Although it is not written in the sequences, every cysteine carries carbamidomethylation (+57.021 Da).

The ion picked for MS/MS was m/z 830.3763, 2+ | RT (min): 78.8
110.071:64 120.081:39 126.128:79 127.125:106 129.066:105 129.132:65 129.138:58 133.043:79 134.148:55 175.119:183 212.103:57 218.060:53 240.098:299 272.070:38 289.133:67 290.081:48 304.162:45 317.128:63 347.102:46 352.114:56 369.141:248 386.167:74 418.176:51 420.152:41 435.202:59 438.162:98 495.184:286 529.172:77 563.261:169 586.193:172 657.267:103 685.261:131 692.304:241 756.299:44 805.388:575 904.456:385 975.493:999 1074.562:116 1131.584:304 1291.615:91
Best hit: [-17.0265]-QQECGVAVLEQMER
How sure: 0.99
Modified residues: cyclisation to pyroglutamate on the N-terminus
Molecular formula: C67H110N20O25S2
Calculated monoisotopic mass: 1658.7392 Da
Backbone bonds with an ion: 12 of 13
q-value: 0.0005
From protein: Evolutionarily conserved signaling intermediate in Toll pathway, mitochondrial (Ecsit, Q9QZH6)
Residues: 157-170
Stretches of unproven order: Q1-Q2
Fragment matches: y8 at 975.493, y6 at 805.388, y7 at 904.456, y10 at 1131.584, b2 at 240.098, b3 at 369.141, y5 at 692.304, y1 at 175.119, b5 at 586.193, y4 at 563.261, b6 at 685.261, y9 at 1074.562, a6 at 657.267, y11 at 1291.615, C(cam) immonium at 133.043, b4 at 529.172, int CGV at 317.128, y3 at 435.202, a2 at 212.103, b3-NH3 at 352.114, int CG at 218.060, y3-NH3 at 418.176, int EC at 290.081, int ECG at 347.102, y2 at 304.162, b7 at 756.299, int EC-H2O at 272.070

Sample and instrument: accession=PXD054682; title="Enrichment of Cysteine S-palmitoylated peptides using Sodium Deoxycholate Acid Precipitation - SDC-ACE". Species listed for the study: Acyrthosiphon pisum and Mus musculus. Conditions of this sample: material: tissue membrane protein fraction (pooled TMT mix of six tissues); tmt channels: kidney, heart, brain, liver, brown adipose tissue, white adipose tissue (2 replicates each), tissue mixture; extract: SDC-ACE enriched de-palmitoylated peptides; method: TMTpro labelling, high pH RP fractionation, Orbitrap Exploris 480, HCD; fraction: high pH fraction 03. The digestion used trypsin. The method of fragmentation was HCD.